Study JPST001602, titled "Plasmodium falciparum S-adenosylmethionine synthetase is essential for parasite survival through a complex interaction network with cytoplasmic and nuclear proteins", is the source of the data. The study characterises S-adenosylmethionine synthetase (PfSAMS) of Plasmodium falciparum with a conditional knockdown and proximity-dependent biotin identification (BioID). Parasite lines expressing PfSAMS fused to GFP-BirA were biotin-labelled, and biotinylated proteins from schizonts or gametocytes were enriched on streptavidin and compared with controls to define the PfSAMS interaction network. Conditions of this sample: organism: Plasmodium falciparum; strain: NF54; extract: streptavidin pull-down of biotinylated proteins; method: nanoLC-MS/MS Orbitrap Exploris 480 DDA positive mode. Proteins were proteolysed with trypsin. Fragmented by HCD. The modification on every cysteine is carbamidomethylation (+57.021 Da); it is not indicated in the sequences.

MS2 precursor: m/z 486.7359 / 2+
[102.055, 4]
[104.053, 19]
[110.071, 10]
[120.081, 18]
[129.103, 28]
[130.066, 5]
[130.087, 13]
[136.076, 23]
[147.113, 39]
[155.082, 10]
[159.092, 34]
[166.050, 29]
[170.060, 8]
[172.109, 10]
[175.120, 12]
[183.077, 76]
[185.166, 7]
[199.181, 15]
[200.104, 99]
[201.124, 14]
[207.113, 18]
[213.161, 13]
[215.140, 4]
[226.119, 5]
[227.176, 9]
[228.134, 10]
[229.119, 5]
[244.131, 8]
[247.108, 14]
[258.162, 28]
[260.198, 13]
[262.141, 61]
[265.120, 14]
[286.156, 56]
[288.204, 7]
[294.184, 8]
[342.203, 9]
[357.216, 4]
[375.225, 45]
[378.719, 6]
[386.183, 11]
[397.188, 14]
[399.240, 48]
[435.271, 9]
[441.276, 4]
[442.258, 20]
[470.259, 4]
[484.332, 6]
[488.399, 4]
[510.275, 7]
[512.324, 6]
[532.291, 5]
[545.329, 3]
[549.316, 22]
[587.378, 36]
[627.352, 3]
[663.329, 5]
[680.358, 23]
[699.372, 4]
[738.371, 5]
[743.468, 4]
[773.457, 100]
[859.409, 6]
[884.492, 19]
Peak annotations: 175.120 is y1 +R, 288.204 is y2 +L, 435.271 is y3 +F, 549.316 is y4 +N, 680.358 is y5 +M, 532.291 is y4-NH3, 663.329 is y5-NH3, 102.055 is a1, 265.120 is a2, 104.053 is M immonium, 120.081 is F immonium, 136.076 is Y immonium
Call: EYMNFLR
Posterior probability: 90%
Mass error: +3.9 ppm | Matched intensity: 14% | Residues whose order the peaks leave open: E1-Y2